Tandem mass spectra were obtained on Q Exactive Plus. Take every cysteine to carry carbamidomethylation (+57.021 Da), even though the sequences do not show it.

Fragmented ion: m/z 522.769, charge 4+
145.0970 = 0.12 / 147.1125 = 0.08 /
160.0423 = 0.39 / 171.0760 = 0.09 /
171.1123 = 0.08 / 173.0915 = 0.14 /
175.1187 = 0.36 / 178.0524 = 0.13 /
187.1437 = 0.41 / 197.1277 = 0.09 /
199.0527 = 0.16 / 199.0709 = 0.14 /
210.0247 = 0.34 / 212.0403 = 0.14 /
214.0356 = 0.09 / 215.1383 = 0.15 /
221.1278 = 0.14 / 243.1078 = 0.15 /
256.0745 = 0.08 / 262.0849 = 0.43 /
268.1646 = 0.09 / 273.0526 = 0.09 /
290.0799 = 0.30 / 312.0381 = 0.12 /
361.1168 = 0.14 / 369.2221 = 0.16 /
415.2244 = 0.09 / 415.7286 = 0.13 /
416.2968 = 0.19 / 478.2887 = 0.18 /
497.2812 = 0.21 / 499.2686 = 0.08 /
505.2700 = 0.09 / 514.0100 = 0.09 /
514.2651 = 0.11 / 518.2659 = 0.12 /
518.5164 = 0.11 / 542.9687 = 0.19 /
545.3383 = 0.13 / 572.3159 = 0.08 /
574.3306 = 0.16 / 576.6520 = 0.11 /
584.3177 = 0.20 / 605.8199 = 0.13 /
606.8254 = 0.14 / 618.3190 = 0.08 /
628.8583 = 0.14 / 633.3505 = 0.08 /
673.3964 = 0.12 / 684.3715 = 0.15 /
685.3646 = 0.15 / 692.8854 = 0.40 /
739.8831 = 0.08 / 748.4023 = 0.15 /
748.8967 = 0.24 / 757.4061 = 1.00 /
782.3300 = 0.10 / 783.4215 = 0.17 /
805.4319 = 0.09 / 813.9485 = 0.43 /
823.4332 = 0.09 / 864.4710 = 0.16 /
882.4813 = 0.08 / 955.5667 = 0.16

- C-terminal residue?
  Residue: arginine (R).

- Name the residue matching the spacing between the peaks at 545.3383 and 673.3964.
  The distance between the peaks is 128.0581, which fits the residue mass of glutamine (Q), 128.0586.

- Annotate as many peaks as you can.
  145.0970 int(AT-CO) | 173.0915 int(AT) | 175.1187 y1 | 187.1437 int(TI-CO) | 197.1277 int(TI-H2O) | 215.1383 int(TI) | 243.1078 int(NQ) | 262.0849 a2 | 290.0799 b2 | 361.1168 b3 | 415.2244 int(EATI) | 416.2968 y3 | 505.2700 y12³⁺ | 518.2659 prec-H2O⁴⁺ | 518.5164 prec-H2O⁴⁺ 13C | 542.9687 y13³⁺ | 545.3383 y4 | 572.3159 y9²⁺ | 576.6520 y14³⁺ | 628.8583 y10²⁺ | 673.3964 y5 | 684.3715 y11-NH3²⁺ | 692.8854 y11²⁺ | 748.4023 y12-H2O²⁺ | 748.8967 y12-NH3²⁺ | 757.4061 y12²⁺ | 805.4319 y13-NH3²⁺ | 813.9485 y13²⁺ | 864.4710 y14²⁺

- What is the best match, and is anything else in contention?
  CEATIEQLRAENQELKR
Confidence: 99%

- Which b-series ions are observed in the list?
  b2 and b3.

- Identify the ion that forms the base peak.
  mz=757.4061; ion=y12²⁺; description=the last 12 residues (EQLRAENQELKR), charge 2+

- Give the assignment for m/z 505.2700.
  m/z 505.2700 corresponds to y12³⁺, i.e. the last 12 residues (EQLRAENQELKR), charge 3+.

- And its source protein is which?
  Zinc finger CCHC domain-containing protein 8 (Zcchc8, Q9CYA6), residues 59 to 75.